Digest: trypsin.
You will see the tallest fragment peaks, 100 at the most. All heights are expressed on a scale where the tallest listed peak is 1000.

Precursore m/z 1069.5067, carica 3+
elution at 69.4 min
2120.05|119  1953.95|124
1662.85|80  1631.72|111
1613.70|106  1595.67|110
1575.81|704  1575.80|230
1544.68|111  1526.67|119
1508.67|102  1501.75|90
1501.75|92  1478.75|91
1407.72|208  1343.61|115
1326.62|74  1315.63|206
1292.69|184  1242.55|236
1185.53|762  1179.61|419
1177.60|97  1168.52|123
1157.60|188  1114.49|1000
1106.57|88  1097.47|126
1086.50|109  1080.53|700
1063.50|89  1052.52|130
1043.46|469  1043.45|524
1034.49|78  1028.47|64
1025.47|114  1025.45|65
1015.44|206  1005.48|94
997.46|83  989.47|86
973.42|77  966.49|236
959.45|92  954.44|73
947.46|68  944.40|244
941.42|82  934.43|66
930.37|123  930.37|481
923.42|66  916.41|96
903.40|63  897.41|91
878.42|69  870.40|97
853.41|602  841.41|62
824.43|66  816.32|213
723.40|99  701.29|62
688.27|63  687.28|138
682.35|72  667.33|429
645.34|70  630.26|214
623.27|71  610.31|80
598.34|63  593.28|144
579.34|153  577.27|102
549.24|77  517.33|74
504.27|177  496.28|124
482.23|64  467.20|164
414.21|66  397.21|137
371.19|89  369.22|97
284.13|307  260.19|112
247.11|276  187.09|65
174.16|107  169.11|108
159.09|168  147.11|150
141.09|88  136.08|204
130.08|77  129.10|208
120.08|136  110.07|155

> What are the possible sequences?
- HSGGQYGENLAAGTNSSPADLVNLWYDEIK: 0.99

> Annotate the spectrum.
1114.49 -> b11, 1185.53 -> b12, 1575.81 -> y13, 1080.53 -> y8, 853.41 -> y6, 1043.45 -> b10, 930.37 -> b9, 667.33 -> y5, 1179.61 -> y9, 966.49 -> y7, 1242.55 -> b13, 630.26 -> b6, 816.32 -> b8, 1407.72 -> y11, 136.08 -> imm(Y), 1292.69 -> y10, 504.27 -> y4, 159.09 -> imm(W), 467.20 -> b5, 110.07 -> imm(H), 147.11 -> y1, 593.28 -> b12(2+), 687.28 -> b7, 397.21 -> internal PADL, 1097.47 -> b11-17, 496.28 -> internal PADLV, 1168.52 -> b12-17, 1526.67 -> b16-18, 1343.61 -> b14, 260.19 -> y2, 1544.68 -> b16, 1631.72 -> b17, 1086.50 -> a11, 1613.70 -> b17-18, 1478.75 -> y12, 1063.50 -> p-18(3+), 1662.85 -> y14, 549.24 -> b11-17(2+), 1025.45 -> b10-18

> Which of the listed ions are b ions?
b5, b6, b7, b8, b9, b10, b11, b12, b13, b14, b16 and b17.

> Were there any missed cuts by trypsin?
Missed cleavages: none.

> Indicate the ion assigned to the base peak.
The ion observed at m/z 1114.49 is b11. It represents the first 11 residues (HSGGQYGENLA), charge 1+.